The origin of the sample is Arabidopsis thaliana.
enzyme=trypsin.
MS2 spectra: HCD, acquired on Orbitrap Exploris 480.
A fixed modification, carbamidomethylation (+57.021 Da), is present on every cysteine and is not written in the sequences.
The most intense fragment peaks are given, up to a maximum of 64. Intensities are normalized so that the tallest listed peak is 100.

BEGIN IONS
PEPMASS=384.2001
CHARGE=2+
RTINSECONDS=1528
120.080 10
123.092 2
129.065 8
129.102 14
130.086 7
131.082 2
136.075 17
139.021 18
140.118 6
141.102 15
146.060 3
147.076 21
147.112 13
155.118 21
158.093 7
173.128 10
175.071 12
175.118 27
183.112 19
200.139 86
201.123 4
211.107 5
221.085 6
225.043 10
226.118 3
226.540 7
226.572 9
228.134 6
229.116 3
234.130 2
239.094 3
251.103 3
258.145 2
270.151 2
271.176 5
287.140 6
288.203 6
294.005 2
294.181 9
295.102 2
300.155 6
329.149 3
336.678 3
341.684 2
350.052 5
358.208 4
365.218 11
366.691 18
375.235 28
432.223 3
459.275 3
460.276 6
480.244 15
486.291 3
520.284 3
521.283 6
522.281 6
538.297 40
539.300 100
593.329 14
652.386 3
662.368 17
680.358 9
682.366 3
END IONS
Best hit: SSLDAFK, probability 0.99
Precursor error: -0.6 ppm | Explained intensity: 19% | Bonds covered: 6 of 6 | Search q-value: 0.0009 | Protein: ADP,ATP carrier protein 1, mitochondrial (AAC1, P31167) | Order taken from the database: none
Ions assigned: 120.080 is immonium F, 129.102 is y(1)-H2O, 130.086 is y(1)-NH3, 147.076 is a(2), 147.112 is y(1), 175.071 is b(2), 294.181 is y(2), 365.218 is y(3), 480.244 is y(4), 593.329 is y(5), 680.358 is y(6)